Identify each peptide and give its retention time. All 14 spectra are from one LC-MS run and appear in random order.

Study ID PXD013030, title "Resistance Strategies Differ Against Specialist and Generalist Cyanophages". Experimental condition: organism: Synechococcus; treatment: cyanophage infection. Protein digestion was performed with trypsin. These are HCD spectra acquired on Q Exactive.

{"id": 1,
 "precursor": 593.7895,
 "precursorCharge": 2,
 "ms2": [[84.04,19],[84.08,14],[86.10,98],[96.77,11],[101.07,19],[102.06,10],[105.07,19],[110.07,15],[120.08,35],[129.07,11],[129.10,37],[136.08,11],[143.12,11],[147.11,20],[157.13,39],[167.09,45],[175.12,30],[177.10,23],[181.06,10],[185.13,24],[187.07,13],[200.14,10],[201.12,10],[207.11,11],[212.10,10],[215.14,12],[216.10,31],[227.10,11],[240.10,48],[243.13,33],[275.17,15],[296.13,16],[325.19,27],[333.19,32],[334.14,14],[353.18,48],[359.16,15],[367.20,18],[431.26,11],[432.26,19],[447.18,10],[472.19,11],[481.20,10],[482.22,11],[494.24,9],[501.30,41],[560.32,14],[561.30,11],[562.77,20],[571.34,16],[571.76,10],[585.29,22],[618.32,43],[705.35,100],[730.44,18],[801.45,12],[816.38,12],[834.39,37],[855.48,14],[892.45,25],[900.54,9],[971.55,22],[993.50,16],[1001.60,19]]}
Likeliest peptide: [-17.0265]-QQLESGEVSAR
Probability: 99%
Ion assignments: {"y(7)": 705.35, "imm. L/I": 86.10, "b(2)": 240.10, "b(3)": 353.18, "y(6)": 618.32, "y(8)": 834.39, "y(3)": 333.19, "y(1)": 175.12, "a(3)": 325.19, "a(1)": 84.04, "imm. Q": 101.07, "y(8)-H2O": 816.38, "y(5)": 561.30, "b(4)": 482.22, "a(2)": 212.10, "imm. E": 102.06}
Elution time: 102.7 minutes

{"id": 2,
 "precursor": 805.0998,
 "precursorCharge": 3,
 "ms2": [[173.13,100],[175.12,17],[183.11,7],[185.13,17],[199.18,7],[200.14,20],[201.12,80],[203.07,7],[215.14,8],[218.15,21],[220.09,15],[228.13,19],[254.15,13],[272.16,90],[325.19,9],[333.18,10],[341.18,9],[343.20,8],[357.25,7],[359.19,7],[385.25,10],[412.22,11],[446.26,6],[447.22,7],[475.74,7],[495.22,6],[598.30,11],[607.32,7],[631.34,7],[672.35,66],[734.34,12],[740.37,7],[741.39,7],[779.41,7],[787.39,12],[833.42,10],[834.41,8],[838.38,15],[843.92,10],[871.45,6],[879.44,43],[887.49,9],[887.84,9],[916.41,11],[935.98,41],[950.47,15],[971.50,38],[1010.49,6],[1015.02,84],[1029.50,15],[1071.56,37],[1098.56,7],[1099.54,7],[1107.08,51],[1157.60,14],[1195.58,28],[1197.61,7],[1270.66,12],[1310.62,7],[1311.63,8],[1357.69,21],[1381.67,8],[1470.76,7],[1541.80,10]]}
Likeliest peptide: SLALSALAEAESLKIEDPEIDAK
Probability: 90%
Ion assignments: {"a(2)": 173.13, "b(3)": 272.16, "y(19)²⁺": 1015.02, "b(2)": 201.12, "y(6)": 672.35, "y(21)²⁺": 1107.08, "y(16)²⁺": 879.44, "y(17)²⁺": 935.98, "y(18)²⁺": 971.50, "y(20)²⁺": 1071.56, "y(2)": 218.15, "y(2)-H2O": 200.14, "int LA": 185.13, "y(9)": 1029.50, "y(10)": 1157.60, "b(3)-H2O": 254.15, "y(7)": 787.39, "y(8)": 916.41, "y(15)²⁺": 843.92, "y(3)": 333.18, "b(4)": 385.25, "int ALSA": 343.20, "y(14)²⁺": 779.41, "b(21)²⁺": 1098.56, "a(4)": 357.25, "b(2)-H2O": 183.11, "y(4)": 446.26, "b(17)²⁺": 871.45}
Elution time: 220.2 minutes

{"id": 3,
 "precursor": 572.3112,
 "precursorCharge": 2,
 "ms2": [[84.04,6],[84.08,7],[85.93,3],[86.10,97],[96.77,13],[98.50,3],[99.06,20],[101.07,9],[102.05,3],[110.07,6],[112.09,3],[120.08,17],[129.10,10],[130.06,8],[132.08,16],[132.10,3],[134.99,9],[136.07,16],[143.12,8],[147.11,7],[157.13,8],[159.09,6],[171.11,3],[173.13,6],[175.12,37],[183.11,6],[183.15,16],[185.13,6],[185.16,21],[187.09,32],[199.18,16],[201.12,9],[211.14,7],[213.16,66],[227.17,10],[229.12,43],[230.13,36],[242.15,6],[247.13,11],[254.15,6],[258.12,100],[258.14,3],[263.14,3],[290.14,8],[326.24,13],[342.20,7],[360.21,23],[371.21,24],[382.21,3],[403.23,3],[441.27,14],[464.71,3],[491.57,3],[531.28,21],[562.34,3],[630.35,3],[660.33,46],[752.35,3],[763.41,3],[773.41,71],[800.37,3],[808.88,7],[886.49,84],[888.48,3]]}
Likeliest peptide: AWLLEQIDR
Probability: 99%
Ion assignments: {"b(2)": 258.12, "imm. L/I": 86.10, "y(7)": 886.49, "y(6)": 773.41, "y(5)": 660.33, "int ID": 229.12, "y(1)": 175.12, "a(2)": 230.13, "b(3)": 371.21, "y(4)": 531.28, "int LL-CO": 199.18, "int LL": 227.17, "int ID-CO": 201.12, "imm. Q": 101.07, "y(2)": 290.14, "imm. E-H2O": 84.04, "int QI": 242.15, "imm. W": 159.09, "imm. E": 102.05, "imm. R-NH3": 112.09, "y(3)": 403.23}
Elution time: 190.1 minutes

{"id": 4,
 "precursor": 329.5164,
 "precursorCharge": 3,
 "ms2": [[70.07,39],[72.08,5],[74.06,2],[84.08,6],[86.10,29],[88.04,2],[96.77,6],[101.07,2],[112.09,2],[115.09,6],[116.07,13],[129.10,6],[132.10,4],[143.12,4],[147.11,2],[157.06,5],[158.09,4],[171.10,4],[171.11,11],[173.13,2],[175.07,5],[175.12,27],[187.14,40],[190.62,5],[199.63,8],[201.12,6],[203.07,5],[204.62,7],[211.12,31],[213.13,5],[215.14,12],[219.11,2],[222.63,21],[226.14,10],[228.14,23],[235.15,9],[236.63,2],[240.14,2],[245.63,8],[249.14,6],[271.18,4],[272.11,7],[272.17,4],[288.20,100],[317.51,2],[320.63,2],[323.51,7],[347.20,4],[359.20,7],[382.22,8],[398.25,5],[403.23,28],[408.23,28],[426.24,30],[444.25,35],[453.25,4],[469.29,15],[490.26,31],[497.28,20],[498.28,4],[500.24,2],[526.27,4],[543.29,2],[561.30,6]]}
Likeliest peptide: ARPTASDLR
Probability: 99%
Ion assignments: {"y(2)": 288.20, "imm. P": 70.07, "y(4)": 490.26, "b(2)-NH3": 211.12, "b(4)": 426.24, "imm. L/I": 86.10, "y(3)": 403.23, "b(4)-H2O": 408.23, "y(1)": 175.12, "b(2)": 228.14, "b(5)": 497.28, "a(5)": 469.29, "y(4)²⁺": 245.63, "precursor-H2O³⁺": 323.51, "b(4)-H2O²⁺": 204.62, "b(5)²⁺": 249.14, "y(5)": 561.30, "int SD": 203.07, "a(4)": 398.25, "int SD-CO": 175.07, "y(1)-NH3": 158.09, "y(2)-NH3": 271.18, "imm. T": 74.06, "imm. R-NH3": 112.09, "b(5)-H2O²⁺": 240.14, "y(5)-H2O": 543.29, "imm. D": 88.04, "y(4)-H2O²⁺": 236.63}
Elution time: 58.8 minutes

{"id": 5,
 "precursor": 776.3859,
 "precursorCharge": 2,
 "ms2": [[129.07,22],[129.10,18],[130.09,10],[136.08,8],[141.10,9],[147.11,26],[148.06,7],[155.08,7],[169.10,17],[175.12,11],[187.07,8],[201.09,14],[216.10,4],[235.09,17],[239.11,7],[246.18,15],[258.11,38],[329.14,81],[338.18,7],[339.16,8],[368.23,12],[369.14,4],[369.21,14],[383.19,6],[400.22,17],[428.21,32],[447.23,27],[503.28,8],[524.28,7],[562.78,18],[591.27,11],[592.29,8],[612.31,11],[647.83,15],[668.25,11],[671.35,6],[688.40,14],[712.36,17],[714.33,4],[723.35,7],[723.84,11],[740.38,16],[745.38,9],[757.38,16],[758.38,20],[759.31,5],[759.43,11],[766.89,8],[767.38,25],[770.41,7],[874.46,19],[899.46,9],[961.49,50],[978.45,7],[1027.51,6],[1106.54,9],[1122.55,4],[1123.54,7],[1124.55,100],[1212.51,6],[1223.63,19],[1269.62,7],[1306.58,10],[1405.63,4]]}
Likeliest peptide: GAEAVYSDAGKQEVK
Probability: 99%
Ion assignments: {"y(10)": 1124.55, "b(4)": 329.14, "y(9)": 961.49, "b(3)": 258.11, "b(5)": 428.21, "y(1)": 147.11, "precursor-H2O²⁺": 767.38, "b(2)": 129.07, "y(8)": 874.46, "y(11)": 1223.63, "y(1)-H2O": 129.10, "y(10)²⁺": 562.78, "y(13)²⁺": 712.36, "a(5)": 400.22, "y(12)²⁺": 647.83, "y(2)": 246.18, "int AE": 201.09, "y(6)": 688.40, "y(7)": 759.43, "y(11)²⁺": 612.31, "b(6)": 591.27, "y(1)-NH3": 130.09, "b(13)": 1306.58, "y(10)-H2O": 1106.54, "imm. Y": 136.08, "int DA": 187.07, "y(4)": 503.28}
Elution time: 83.7 minutes

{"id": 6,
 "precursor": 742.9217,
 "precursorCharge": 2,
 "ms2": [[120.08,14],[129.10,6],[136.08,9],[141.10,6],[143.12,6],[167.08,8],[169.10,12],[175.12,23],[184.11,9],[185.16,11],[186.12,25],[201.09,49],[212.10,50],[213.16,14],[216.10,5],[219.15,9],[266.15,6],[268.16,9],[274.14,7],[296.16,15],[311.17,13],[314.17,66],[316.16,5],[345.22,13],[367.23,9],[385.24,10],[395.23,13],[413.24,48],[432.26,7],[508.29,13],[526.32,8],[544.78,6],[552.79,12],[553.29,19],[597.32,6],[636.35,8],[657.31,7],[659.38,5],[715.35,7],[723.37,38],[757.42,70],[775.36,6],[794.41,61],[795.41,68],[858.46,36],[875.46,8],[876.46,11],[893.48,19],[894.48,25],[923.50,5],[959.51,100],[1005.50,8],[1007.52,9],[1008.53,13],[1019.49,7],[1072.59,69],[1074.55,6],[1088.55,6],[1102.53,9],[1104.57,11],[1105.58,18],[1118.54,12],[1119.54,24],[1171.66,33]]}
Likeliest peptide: EAIVITTPEVSAVR
Probability: 99%
Ion assignments: {"y(9)": 959.51, "y(7)": 757.42, "y(10)": 1072.59, "b(3)": 314.17, "b(2)": 201.09, "b(4)": 413.24, "y(8)": 858.46, "y(11)": 1171.66, "y(1)": 175.12, "b(3)-H2O": 296.16, "int IV": 213.16, "y(3)": 345.22, "b(4)-H2O": 395.23, "int IV-CO": 185.16, "a(4)": 385.24, "b(5)": 526.32, "y(4)": 432.26}
Elution time: 155.2 minutes

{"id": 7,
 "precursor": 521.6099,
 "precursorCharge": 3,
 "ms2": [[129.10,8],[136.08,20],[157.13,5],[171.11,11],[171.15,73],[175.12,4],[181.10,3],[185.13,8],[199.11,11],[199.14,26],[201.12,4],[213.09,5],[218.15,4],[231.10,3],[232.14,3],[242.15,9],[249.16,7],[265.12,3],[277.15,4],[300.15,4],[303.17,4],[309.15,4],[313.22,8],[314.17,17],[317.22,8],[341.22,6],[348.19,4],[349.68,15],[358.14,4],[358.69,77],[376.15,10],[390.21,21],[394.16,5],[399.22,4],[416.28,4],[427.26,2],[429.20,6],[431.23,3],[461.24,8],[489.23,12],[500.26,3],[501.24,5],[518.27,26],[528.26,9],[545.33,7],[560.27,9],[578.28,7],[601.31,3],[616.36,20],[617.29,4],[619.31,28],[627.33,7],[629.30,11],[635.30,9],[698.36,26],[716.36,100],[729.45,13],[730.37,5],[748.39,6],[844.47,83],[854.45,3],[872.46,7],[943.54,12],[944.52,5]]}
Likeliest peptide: ETYIALGVPTQSAGR
Probability: 99%
Ion assignments: {"y(7)": 716.36, "y(7)²⁺": 358.69, "y(6)": 619.31, "y(7)-H2O": 698.36, "y(5)": 518.27, "y(4)": 390.21, "imm. Y": 136.08, "y(7)-H2O²⁺": 349.68, "b(4)-H2O": 489.23, "int LG": 171.11, "int PT": 199.11, "b(3)-H2O": 376.15, "int ALG": 242.15, "b(5)-H2O": 560.27, "int IA": 185.13, "int YI-CO": 249.16, "y(9)": 872.46, "b(5)": 578.28, "b(7)": 748.39, "int ALGV": 341.22, "b(3)": 394.16, "b(2)-H2O": 213.09, "y(5)-NH3": 501.24, "int IA-CO": 157.13, "b(7)-H2O": 730.37, "y(8)-H2O²⁺": 399.22, "y(3)": 303.17, "int YIA": 348.19, "int YI": 277.15, "y(1)": 175.12, "int TY": 265.12, "y(9)-H2O": 854.45, "y(5)-H2O": 500.26, "b(2)": 231.10, "int PT-H2O": 181.10, "y(2)": 232.14}
Likely co-fragmented peptide: VVDLAEVVAK/2 at m/z 521.81, with b(2) 199.14, y(2) 218.15, b(3) 314.17, y(3) 317.22, y(4) 416.28, y(5) 545.33, y(6) 616.36, b(6) 627.33, y(7) 729.45, y(8) 844.47, y(9) 943.54
Elution time: 152.3 minutes

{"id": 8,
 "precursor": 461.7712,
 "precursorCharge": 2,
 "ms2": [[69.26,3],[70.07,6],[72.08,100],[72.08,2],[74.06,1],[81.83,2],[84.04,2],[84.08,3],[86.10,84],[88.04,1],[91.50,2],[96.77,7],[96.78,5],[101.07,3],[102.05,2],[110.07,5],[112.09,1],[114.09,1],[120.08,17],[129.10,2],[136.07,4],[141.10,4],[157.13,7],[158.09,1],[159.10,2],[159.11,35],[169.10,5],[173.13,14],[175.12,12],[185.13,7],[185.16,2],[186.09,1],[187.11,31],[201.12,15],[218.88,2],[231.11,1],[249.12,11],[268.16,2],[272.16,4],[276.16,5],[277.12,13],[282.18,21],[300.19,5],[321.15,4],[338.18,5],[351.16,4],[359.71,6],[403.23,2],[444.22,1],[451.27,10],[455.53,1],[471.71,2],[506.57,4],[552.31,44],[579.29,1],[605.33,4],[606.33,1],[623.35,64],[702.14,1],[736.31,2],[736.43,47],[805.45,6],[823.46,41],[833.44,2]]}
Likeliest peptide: VSLATIYR
Probability: 99%
Ion assignments: {"imm. V": 72.08, "imm. L/I": 86.10, "y(5)": 623.35, "y(6)": 736.43, "y(4)": 552.31, "y(7)": 823.46, "a(2)": 159.11, "b(2)": 187.11, "b(3)-H2O": 282.18, "int SL": 201.12, "int SL-CO": 173.13, "y(1)": 175.12, "y(3)": 451.27, "int LA": 185.13, "int LA-CO": 157.13, "y(6)-H2O²⁺": 359.71, "y(7)-H2O": 805.45, "b(3)": 300.19, "y(2)": 338.18, "b(2)-H2O": 169.10, "y(5)-H2O": 605.33, "int SLA": 272.16, "y(2)-NH3": 321.15, "imm. Y": 136.07, "y(7)-H2O²⁺": 403.23, "y(1)-NH3": 158.09, "imm. T": 74.06, "imm. R-NH3": 112.09}
Elution time: 140.6 minutes

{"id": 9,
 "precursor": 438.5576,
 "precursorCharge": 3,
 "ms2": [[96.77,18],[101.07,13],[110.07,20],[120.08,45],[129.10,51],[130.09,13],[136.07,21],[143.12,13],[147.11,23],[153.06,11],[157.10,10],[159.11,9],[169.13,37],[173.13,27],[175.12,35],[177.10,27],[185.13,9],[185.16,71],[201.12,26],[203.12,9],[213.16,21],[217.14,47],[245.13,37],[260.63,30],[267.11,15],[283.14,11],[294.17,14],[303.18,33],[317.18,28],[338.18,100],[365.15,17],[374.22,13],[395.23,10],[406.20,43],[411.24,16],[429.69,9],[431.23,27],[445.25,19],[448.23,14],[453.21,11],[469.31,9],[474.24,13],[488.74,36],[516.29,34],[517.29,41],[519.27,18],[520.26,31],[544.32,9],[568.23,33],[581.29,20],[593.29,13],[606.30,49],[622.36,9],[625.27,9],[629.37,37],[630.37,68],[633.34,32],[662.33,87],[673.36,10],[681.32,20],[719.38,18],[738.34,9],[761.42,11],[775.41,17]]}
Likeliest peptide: HRPELLDDYR
Probability: 99%
Ion assignments: {"y(2)": 338.18, "b(8)²⁺": 488.74, "y(1)": 175.12, "y(4)": 568.23, "b(5)": 633.34, "b(4)": 520.26, "b(4)²⁺": 260.63, "b(5)²⁺": 317.18, "b(7)²⁺": 431.23, "imm. Y": 136.07, "y(5)": 681.32, "imm. H": 110.07, "b(2)": 294.17, "y(3)": 453.21}
Elution time: 101.8 minutes

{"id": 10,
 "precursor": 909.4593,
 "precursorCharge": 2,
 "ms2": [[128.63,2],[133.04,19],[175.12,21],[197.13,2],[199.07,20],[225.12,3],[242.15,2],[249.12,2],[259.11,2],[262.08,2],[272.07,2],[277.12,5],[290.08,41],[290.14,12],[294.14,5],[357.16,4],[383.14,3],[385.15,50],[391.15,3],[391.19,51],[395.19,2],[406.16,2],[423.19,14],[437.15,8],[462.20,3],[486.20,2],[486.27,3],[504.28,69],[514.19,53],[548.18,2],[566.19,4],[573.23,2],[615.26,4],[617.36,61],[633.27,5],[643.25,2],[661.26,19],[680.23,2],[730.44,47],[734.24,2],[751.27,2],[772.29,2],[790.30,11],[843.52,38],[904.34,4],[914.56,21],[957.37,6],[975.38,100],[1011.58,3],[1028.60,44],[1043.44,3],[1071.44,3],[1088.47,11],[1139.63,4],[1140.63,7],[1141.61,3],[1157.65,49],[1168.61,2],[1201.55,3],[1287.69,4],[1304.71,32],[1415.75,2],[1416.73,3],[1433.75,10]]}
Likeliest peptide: [-17.0265]-QIC[+57.0215]EFENALLLLTDR
Probability: 99%
Ion assignments: {"b(8)": 975.38, "y(4)": 504.28, "y(5)": 617.36, "b(4)": 514.19, "y(3)": 391.19, "b(3)": 385.15, "y(10)": 1157.65, "y(6)": 730.44, "y(9)": 1028.60, "int C[+57.0215]E": 290.08, "y(7)": 843.52, "y(11)": 1304.71, "y(1)": 175.12, "y(8)": 914.56, "imm. C(cam)": 133.04, "b(5)": 661.26, "y(2)": 290.14, "b(6)": 790.30, "b(9)": 1088.47, "y(12)": 1433.75, "int C[+57.0215]EF": 437.15, "y(10)-NH3": 1140.63, "b(8)-H2O": 957.37, "int EF": 277.12, "a(5)": 633.27, "y(11)-NH3": 1287.69, "b(7)": 904.34, "y(10)-H2O": 1139.63, "int C[+57.0215]EFE": 566.19, "a(3)": 357.16, "b(9)-NH3": 1071.44, "y(9)-NH3": 1011.58, "y(12)-NH3": 1416.73, "b(10)": 1201.55, "int FENA": 462.20, "b(2)": 225.12, "a(2)": 197.13, "a(4)": 486.20, "int C[+57.0215]E-CO": 262.08, "b(5)-H2O": 643.25, "int EFE": 406.16, "y(12)-H2O": 1415.75, "b(6)-H2O": 772.29, "int EF-CO": 249.12, "int EF-H2O": 259.11, "int C[+57.0215]E-H2O": 272.07}
Elution time: 231.4 minutes

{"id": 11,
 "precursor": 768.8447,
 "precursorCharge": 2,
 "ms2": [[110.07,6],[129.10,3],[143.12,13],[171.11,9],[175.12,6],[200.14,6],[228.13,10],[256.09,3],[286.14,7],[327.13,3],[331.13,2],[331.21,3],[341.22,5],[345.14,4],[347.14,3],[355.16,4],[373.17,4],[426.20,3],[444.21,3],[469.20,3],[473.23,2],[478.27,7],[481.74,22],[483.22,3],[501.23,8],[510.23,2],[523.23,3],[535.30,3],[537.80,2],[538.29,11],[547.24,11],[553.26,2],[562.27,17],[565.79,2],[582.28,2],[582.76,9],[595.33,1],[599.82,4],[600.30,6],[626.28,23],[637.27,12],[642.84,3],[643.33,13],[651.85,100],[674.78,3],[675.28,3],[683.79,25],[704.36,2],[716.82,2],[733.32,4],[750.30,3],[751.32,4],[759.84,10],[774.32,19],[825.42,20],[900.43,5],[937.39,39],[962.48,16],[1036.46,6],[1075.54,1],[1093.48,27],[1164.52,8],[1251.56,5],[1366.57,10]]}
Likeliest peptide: AVDSAGVYHNC[+57.0215]STR
Probability: 99%
Ion assignments: {"y(7)": 937.39, "y(9)": 1093.48, "y(12)²⁺": 683.79, "y(11)²⁺": 626.28, "y(6)": 774.32, "a(2)": 143.12, "y(5)": 637.27, "y(9)²⁺": 547.24, "int AGV": 228.13, "y(12)": 1366.57, "precursor-H2O²⁺": 759.84, "b(2)": 171.11, "y(10)²⁺": 582.76, "y(10)": 1164.52, "b(6)": 501.23, "b(3)": 286.14, "imm. H": 110.07, "b(7)": 600.30, "y(8)": 1036.46, "y(1)": 175.12, "y(11)": 1251.56, "y(13)²⁺": 733.32, "b(4)": 373.17, "b(4)-H2O": 355.16, "b(5)-H2O": 426.20, "b(5)": 444.21, "b(6)-H2O": 483.22, "y(7)²⁺": 469.20, "y(4)": 523.23, "y(12)-NH3²⁺": 675.28, "y(12)-H2O²⁺": 674.78, "y(8)-NH3²⁺": 510.23, "b(7)-H2O": 582.28, "a(6)": 473.23, "int DSAG": 331.13}
Elution time: 68.4 minutes

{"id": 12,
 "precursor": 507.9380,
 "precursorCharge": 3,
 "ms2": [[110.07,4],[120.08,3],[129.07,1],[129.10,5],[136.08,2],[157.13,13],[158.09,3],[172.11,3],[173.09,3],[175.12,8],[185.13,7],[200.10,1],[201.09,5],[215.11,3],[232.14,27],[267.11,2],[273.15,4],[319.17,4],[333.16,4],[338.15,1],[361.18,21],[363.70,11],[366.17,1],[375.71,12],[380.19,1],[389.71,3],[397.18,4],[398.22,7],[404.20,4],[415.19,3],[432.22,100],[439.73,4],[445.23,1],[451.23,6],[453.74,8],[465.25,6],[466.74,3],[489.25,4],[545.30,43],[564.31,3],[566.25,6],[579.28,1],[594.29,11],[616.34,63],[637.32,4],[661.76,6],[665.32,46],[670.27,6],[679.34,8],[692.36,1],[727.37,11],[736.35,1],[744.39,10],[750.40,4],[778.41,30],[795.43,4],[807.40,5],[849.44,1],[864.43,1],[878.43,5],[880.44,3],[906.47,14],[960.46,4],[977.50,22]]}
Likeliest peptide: VDLHEAIQAIAEGR
Probability: 99%
Ion assignments: {"y(4)": 432.22, "y(6)": 616.34, "b(6)": 665.32, "y(5)": 545.30, "b(7)": 778.41, "y(2)": 232.14, "b(9)": 977.50, "y(3)": 361.18, "b(8)": 906.47, "int AI-CO": 157.13, "y(7)-H2O²⁺": 363.70, "y(7)-NH3": 727.37, "b(5)": 594.29, "y(7)": 744.39, "y(1)": 175.12, "b(8)²⁺": 453.74, "int AI": 185.13, "b(4)": 465.25, "int LHEA": 451.23, "int EA": 201.09, "b(6)²⁺": 333.16, "b(9)²⁺": 489.25, "y(5)²⁺": 273.15, "b(12)-NH3²⁺": 637.32, "imm. H": 110.07, "y(2)-NH3": 215.11, "int QA-CO": 172.11, "y(4)-NH3": 415.19, "y(1)-NH3": 158.09, "int EA-CO": 173.09, "b(7)²⁺": 389.71, "int HE": 267.11, "int DLH": 366.17, "int QA": 200.10, "int HEA": 338.15, "int LHE": 380.19}
Elution time: 199.3 minutes

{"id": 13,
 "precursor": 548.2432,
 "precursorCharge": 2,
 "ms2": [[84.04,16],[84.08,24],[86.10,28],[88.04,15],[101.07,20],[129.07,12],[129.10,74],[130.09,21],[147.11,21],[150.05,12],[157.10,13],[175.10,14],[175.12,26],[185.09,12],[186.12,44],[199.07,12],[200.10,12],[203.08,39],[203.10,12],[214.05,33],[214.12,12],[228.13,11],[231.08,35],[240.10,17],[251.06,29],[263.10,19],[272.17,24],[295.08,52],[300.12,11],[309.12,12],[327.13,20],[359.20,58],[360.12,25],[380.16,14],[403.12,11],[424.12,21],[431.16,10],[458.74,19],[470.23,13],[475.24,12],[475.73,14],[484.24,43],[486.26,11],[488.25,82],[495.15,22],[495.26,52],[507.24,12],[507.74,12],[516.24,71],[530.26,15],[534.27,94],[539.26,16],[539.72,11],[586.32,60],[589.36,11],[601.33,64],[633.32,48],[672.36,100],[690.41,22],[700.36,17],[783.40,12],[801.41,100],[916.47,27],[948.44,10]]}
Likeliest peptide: M[+15.9949]M[+15.9949]EAIESPR
Probability: 99%
Ion assignments: {"y(7)": 801.41, "y(6)": 672.36, "y(4)": 488.25, "precursor-CH4SO²⁺": 516.24, "y(5)": 601.33, "y(3)": 359.20, "b(2)": 295.08, "b(2)-CH4SO": 231.08, "imm. L/I": 86.10, "y(1)": 175.12, "b(3)-CH4SO": 360.12, "y(2)": 272.17, "b(4)": 495.15, "b(3)": 424.12, "imm. E-H2O": 84.04, "y(4)-H2O": 470.23, "y(7)-H2O": 783.40, "b(4)-CH4SO": 431.16, "y(8)": 948.44}
Elution time: 69.6 minutes

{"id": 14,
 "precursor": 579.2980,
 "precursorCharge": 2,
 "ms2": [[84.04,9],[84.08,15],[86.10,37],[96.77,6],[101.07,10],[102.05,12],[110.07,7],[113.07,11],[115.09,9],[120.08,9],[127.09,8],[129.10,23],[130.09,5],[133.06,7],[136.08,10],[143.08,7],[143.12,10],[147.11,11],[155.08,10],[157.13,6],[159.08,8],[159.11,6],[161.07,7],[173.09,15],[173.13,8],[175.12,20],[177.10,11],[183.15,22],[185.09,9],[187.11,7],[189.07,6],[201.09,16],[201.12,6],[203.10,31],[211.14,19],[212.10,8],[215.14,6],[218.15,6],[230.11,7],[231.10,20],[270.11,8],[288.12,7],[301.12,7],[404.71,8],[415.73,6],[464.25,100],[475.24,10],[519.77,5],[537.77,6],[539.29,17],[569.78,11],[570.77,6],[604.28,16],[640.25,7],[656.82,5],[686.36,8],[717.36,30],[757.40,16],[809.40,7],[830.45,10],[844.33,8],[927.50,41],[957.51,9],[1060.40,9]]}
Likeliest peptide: TEPLIEHYR
Probability: 99%
Ion assignments: {"y(7)²⁺": 464.25, "y(7)": 927.50, "imm. L/I": 86.10, "a(2)": 203.10, "y(5)": 717.36, "int PL-CO": 183.15, "y(1)": 175.12, "b(2)": 231.10, "int PL": 211.14, "y(4)": 604.28, "imm. E": 102.05, "y(6)": 830.45, "imm. Y": 136.08, "y(3)": 475.24, "imm. E-H2O": 84.04, "imm. H": 110.07, "y(6)²⁺": 415.73, "y(8)-H2O²⁺": 519.77}
Elution time: 102.4 minutes